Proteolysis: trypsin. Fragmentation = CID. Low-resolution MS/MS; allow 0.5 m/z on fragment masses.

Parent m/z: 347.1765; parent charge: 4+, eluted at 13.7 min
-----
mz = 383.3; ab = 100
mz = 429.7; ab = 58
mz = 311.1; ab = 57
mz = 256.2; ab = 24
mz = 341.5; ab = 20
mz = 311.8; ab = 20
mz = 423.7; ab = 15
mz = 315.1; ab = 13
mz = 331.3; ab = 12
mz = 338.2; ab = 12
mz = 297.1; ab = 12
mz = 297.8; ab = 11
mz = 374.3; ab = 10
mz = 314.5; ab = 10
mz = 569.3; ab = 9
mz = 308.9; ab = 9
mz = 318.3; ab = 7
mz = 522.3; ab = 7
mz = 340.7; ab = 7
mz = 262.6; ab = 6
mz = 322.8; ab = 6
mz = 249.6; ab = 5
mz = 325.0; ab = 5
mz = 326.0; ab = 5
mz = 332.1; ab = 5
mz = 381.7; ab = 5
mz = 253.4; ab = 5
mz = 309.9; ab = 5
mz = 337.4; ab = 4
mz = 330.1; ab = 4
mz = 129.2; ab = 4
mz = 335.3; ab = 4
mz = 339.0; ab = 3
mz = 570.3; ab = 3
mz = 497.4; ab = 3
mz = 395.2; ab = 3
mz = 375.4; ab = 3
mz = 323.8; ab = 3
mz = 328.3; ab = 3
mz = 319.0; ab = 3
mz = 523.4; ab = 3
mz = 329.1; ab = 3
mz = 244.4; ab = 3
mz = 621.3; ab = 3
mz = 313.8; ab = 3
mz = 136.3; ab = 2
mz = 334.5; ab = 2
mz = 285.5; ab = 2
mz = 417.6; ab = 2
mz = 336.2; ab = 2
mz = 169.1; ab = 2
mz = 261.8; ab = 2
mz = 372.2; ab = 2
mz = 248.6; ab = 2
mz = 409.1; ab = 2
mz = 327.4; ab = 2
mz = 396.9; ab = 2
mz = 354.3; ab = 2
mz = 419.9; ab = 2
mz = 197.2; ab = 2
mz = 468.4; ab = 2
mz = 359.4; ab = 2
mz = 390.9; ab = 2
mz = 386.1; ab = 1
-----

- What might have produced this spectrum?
  VKS[Phospho]PEPVTSHPK
Posterior probability: 0.99
Alternatives: none close

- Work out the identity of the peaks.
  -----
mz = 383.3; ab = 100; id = y7^2+
mz = 429.7; ab = 58; id = y11^3+
mz = 311.1; ab = 57; id = b5^2+ or b6-98^2+
mz = 256.2; ab = 24; id = y7^3+
mz = 341.5; ab = 20; id = ?
mz = 311.8; ab = 20; id = ?
mz = 423.7; ab = 15; id = ?
mz = 315.1; ab = 13; id = ?
mz = 331.3; ab = 12; id = y9^3+
mz = 338.2; ab = 12; id = ?
mz = 297.1; ab = 12; id = b3-98
mz = 297.8; ab = 11; id = ?
mz = 374.3; ab = 10; id = y7-18^2+
mz = 314.5; ab = 10; id = ?
mz = 569.3; ab = 9; id = y5
mz = 308.9; ab = 9; id = ?
mz = 318.3; ab = 7; id = ?
mz = 522.3; ab = 7; id = ?
mz = 340.7; ab = 7; id = ?
mz = 262.6; ab = 6; id = ?
mz = 322.8; ab = 6; id = ?
mz = 249.6; ab = 5; id = ?
mz = 325.0; ab = 5; id = ?
mz = 326.0; ab = 5; id = ?
mz = 332.1; ab = 5; id = ?
mz = 381.7; ab = 5; id = ?
mz = 253.4; ab = 5; id = ?
mz = 309.9; ab = 5; id = ?
mz = 337.4; ab = 4; id = ?
mz = 330.1; ab = 4; id = ?
mz = 129.2; ab = 4; id = ?
mz = 335.3; ab = 4; id = ?
mz = 339.0; ab = 3; id = ?
mz = 570.3; ab = 3; id = y5 iso1
mz = 497.4; ab = 3; id = ?
mz = 395.2; ab = 3; id = b3
mz = 375.4; ab = 3; id = ?
mz = 323.8; ab = 3; id = ?
mz = 328.3; ab = 3; id = ?
mz = 319.0; ab = 3; id = ?
mz = 523.4; ab = 3; id = ?
mz = 329.1; ab = 3; id = ?
mz = 244.4; ab = 3; id = ?
mz = 621.3; ab = 3; id = b5
mz = 313.8; ab = 3; id = ?
mz = 136.3; ab = 2; id = ?
mz = 334.5; ab = 2; id = ?
mz = 285.5; ab = 2; id = ?
mz = 417.6; ab = 2; id = ?
mz = 336.2; ab = 2; id = ?
mz = 169.1; ab = 2; id = ?
mz = 261.8; ab = 2; id = ?
mz = 372.2; ab = 2; id = ?
mz = 248.6; ab = 2; id = ?
mz = 409.1; ab = 2; id = ?
mz = 327.4; ab = 2; id = ?
mz = 396.9; ab = 2; id = ?
mz = 354.3; ab = 2; id = ?
mz = 419.9; ab = 2; id = ?
mz = 197.2; ab = 2; id = ?
mz = 468.4; ab = 2; id = ?
mz = 359.4; ab = 2; id = ?
mz = 390.9; ab = 2; id = ?
mz = 386.1; ab = 1; id = ?
-----

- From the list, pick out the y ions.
  y5, y7, y9 and y11.